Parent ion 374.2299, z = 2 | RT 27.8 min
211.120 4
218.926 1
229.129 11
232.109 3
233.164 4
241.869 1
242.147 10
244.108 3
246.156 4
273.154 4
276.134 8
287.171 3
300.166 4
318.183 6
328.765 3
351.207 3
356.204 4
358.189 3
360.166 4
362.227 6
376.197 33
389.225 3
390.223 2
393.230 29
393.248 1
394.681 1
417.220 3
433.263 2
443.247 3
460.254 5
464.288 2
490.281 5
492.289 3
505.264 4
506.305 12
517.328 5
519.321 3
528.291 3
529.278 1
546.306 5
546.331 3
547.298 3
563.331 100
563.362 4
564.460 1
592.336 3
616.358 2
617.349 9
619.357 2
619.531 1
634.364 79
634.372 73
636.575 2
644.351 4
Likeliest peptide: IAGIFAR
Confidence: almost certain, 98%
Modifications: none
Formula: C35H58N10O8
Theoretical neutral mass: 746.4439 Da
Precursor mass error: +1.8 ppm
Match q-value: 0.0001
Protein: PtsN, PTS system, nitrogen regulatory IIA component (ptsN, Q57FL5)
Protein positions: 75-81
Order taken from the database: A6-R7
Peak annotations: 246.16 = y2, 393.23 = y3, 506.31 = y4, 563.33 = y5, 634.36 = y6, 242.15 = b3, 229.13 = y2-17, 376.20 = y3-17, 546.31 = y5-17, 617.35 = y6-17

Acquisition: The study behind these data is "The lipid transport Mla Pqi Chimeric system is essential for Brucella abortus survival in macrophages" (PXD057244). The material is from Brucella abortus. The peptides come from proteins digested with trypsin. The instrument used was timsTOF Pro.